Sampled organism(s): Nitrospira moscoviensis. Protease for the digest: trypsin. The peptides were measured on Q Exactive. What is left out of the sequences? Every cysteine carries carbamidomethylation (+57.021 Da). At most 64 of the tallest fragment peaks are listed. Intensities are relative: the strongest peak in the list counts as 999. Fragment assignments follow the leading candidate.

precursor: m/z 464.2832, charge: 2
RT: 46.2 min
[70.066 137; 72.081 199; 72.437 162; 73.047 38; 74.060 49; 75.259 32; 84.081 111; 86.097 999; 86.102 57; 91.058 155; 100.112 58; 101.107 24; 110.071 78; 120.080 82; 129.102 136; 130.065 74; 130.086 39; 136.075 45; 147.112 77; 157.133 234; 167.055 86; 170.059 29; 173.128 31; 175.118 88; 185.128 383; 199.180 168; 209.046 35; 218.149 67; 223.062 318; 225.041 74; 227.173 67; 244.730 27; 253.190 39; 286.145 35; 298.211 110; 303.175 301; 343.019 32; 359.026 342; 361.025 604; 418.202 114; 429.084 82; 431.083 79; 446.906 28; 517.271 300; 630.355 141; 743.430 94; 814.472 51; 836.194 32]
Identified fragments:
ion	m/z
y1 +R	175.12
y3 +AG	303.18
y4 +D	418.20
y5 +V	517.27
y6 +I	630.36
y7 +L	743.43
y8 +A	814.47
b2 +LA	185.13
b3 +L	298.21
y3-NH3	286.15
a2	157.13
int LI-CO	199.18
int LI	227.17
imm. V	72.08
imm. L/I	86.10
Best match: LALIVDAGR
Reliability: 99%
Other contenders: none close
Modifications: none; Molecular formula: C41H74N12O12; Share of listed intensity explained: 50%; Bond coverage: 7 of 8; From protein: L-threonylcarbamoyladenylate synthase (NITMOv2_2048, A0A0K2GBZ3); Protein positions: 165-173; Observed mass: 926.552 Da; Residues the ladder does not order: A7-G8